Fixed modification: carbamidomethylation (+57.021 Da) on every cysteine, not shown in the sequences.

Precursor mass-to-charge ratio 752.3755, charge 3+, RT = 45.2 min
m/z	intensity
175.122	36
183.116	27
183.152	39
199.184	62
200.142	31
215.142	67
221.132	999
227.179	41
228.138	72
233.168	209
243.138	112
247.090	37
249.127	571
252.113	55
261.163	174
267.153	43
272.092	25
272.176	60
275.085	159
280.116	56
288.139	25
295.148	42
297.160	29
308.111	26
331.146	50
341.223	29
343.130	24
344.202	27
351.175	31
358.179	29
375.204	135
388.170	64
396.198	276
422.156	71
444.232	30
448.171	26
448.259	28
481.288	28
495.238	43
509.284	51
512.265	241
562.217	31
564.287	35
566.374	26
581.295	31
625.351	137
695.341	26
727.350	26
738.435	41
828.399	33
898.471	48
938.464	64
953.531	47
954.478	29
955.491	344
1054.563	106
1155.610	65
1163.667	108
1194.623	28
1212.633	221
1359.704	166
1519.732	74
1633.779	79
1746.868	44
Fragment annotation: 199.184 (internal-LI-CO), 200.142 (internal-IN-CO), 221.132 (a2), 227.179 (internal-LI), 228.138 (internal-IN), 233.168 (internal-FL-CO), 247.090 (internal-NC-CO), 249.127 (b2), 252.113 (internal-HN), 261.163 (internal-FL), 267.153 (internal-FF-CO), 275.085 (internal-NC), 280.116 (internal-CF-CO), 295.148 (internal-FF), 308.111 (internal-CF), 331.146 (internal-GCI), 341.223 (internal-LIN), 358.179 (y3-NH3), 375.204 (y3), 388.170 (internal-INC), 396.198 (b3), 422.156 (internal-NCF), 444.232 (internal-GCIL), 481.288 (a4), 495.238 (y4-NH3), 509.284 (b4), 512.265 (y4), 625.351 (y5), 738.435 (y6), 898.471 (y7), 938.464 (y8-NH3), 955.491 (y8), 1054.563 (y9), 1155.610 (y10), 1194.623 (y11-H2O), 1212.633 (y11), 1359.704 (y12), 1519.732 (y13), 1633.779 (y14), 1746.868 (y15)
Match: TFFLINCFGTVGCILHNNK
Confidence: confident, 99%
PTMs: only the fixed ones | Formula: C102H155N27O27S2 | Calculated monoisotopic mass: 2254.1027 Da | Precursor error: +0.9 ppm | Cleavages seen: 15 of 18 | Source protein: Uncharacterized protein (PF3D7_1469800, Q8IKD9) | Residues: 61-79 | Organism: Plasmodium falciparum

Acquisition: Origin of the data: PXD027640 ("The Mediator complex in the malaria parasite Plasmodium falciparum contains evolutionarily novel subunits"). Species: Plasmodium falciparum 3D7. The sample: strain: 3D7; genotype: PfMed31 HA-tagged; treatment: bait: PfMed31-HA. Proteins were proteolysed with trypsin. Spectrometer: Q Exactive.